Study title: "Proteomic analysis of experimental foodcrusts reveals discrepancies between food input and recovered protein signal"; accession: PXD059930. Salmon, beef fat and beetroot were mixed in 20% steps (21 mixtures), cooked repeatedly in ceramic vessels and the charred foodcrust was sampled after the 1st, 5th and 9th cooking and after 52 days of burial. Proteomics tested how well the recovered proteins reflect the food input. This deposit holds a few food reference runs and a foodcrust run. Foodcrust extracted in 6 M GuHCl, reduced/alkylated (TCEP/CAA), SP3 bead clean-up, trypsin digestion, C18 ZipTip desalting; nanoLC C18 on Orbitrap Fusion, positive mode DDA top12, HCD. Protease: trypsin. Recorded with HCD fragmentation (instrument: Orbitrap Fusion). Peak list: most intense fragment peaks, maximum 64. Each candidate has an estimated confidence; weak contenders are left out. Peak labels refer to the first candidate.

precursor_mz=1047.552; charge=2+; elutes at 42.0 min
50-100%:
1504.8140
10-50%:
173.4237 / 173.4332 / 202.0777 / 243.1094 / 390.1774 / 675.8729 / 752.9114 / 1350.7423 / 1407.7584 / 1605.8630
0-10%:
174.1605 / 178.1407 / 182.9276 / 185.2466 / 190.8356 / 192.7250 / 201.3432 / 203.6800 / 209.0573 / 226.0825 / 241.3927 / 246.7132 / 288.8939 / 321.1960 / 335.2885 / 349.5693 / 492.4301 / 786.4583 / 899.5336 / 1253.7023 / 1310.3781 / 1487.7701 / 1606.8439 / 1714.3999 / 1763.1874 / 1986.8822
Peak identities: 899.5336 = y8 | 1350.7423 = y12 | 675.8729 = y12++ | 1407.7584 = y13 | 1504.8140 = y14 | 752.9114 = y14++ | 1605.8630 = y15 | 243.1094 = b2 | 390.1774 = b3 | 226.0825 = b2-NH3
Putative IDs:
1. NQFVTPGPPQELEIANIAR 0.99
Modified residues: none
Molecular formula: C93H148N26O29
Calculated mass: 2093.0906 Da
Stretches of unproven order: N1-Q2, P8-E11, L12-R19